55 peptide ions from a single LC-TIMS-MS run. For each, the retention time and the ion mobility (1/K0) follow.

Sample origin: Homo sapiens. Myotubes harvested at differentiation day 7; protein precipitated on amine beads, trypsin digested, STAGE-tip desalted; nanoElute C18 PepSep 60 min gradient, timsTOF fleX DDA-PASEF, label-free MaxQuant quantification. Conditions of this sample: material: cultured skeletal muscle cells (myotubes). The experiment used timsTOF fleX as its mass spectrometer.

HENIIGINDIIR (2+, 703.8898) RT 31.3 min; 1/K0 = 0.904
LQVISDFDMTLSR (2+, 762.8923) RT 40.9 min; 1/K0 = 0.943
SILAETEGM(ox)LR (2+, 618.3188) RT 24.3 min; 1/K0 = 0.860
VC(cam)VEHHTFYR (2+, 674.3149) RT 9.6 min; 1/K0 = 0.906
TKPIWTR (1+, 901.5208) RT 10.8 min; 1/K0 = 1.258
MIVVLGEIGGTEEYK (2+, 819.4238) RT 37.8 min; 1/K0 = 0.952
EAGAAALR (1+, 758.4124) RT 8.2 min; 1/K0 = 1.138
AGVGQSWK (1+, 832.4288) RT 9.9 min; 1/K0 = 1.201
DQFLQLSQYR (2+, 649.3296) RT 30.6 min; 1/K0 = 0.871
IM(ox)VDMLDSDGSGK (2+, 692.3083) RT 24.3 min; 1/K0 = 0.892
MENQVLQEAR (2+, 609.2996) RT 14.7 min; 1/K0 = 0.863
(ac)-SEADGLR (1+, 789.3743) RT 12.5 min; 1/K0 = 1.178
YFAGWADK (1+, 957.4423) RT 20.8 min; 1/K0 = 1.274
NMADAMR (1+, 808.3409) RT 9.8 min; 1/K0 = 1.195
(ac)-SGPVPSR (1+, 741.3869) RT 11.3 min; 1/K0 = 1.136
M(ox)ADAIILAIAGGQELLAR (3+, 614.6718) RT 55.7 min; 1/K0 = 0.873
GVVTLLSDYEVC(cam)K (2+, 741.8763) RT 35.3 min; 1/K0 = 0.935
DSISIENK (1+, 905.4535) RT 12.0 min; 1/K0 = 1.245
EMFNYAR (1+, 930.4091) RT 17.0 min; 1/K0 = 1.269
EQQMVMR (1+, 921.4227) RT 9.8 min; 1/K0 = 1.241
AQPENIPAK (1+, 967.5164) RT 8.7 min; 1/K0 = 1.272
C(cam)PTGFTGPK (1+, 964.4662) RT 11.1 min; 1/K0 = 1.268
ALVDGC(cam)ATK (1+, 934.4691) RT 9.7 min; 1/K0 = 1.273
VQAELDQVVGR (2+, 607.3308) RT 21.3 min; 1/K0 = 0.854
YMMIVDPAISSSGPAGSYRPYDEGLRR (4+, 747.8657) RT 33.3 min; 1/K0 = 0.902
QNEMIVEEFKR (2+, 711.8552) RT 21.1 min; 1/K0 = 0.941
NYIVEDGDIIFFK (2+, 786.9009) RT 43.6 min; 1/K0 = 0.954
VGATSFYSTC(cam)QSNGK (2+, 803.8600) RT 15.8 min; 1/K0 = 0.933
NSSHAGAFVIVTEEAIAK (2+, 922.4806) RT 30.1 min; 1/K0 = 1.040
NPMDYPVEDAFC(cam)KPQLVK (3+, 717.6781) RT 32.9 min; 1/K0 = 0.879
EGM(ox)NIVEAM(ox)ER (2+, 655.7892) RT 12.2 min; 1/K0 = 0.863
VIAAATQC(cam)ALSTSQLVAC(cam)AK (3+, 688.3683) RT 31.4 min; 1/K0 = 0.890
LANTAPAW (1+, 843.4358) RT 25.0 min; 1/K0 = 1.214
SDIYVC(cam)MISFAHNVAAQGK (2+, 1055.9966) RT 44.0 min; 1/K0 = 1.185
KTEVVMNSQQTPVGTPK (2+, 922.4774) RT 14.6 min; 1/K0 = 1.015
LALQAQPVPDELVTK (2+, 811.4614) RT 32.1 min; 1/K0 = 0.963
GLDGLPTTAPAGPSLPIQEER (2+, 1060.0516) RT 37.5 min; 1/K0 = 1.077
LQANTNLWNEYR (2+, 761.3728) RT 27.0 min; 1/K0 = 0.932
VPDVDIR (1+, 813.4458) RT 17.0 min; 1/K0 = 1.173
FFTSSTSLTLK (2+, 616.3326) RT 29.3 min; 1/K0 = 0.863
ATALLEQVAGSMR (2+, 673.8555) RT 32.7 min; 1/K0 = 0.879
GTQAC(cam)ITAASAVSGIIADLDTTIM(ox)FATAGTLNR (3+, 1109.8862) RT 65.5 min; 1/K0 = 1.039
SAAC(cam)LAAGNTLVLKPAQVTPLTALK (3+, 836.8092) RT 40.3 min; 1/K0 = 0.944
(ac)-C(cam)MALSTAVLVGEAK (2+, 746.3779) RT 48.0 min; 1/K0 = 0.997
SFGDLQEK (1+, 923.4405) RT 13.9 min; 1/K0 = 1.271
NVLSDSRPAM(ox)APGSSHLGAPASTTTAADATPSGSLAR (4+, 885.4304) RT 22.8 min; 1/K0 = 1.031
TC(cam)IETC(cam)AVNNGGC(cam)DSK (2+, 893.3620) RT 11.9 min; 1/K0 = 1.006
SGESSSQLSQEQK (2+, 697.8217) RT 7.2 min; 1/K0 = 0.871
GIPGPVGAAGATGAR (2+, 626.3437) RT 18.3 min; 1/K0 = 0.854
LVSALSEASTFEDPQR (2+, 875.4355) RT 33.1 min; 1/K0 = 1.000
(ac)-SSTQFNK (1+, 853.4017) RT 10.4 min; 1/K0 = 1.229
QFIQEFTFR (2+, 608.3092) RT 34.4 min; 1/K0 = 0.857
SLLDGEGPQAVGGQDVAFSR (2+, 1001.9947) RT 33.2 min; 1/K0 = 1.050
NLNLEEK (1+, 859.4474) RT 11.8 min; 1/K0 = 1.232
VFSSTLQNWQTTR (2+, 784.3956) RT 26.3 min; 1/K0 = 0.951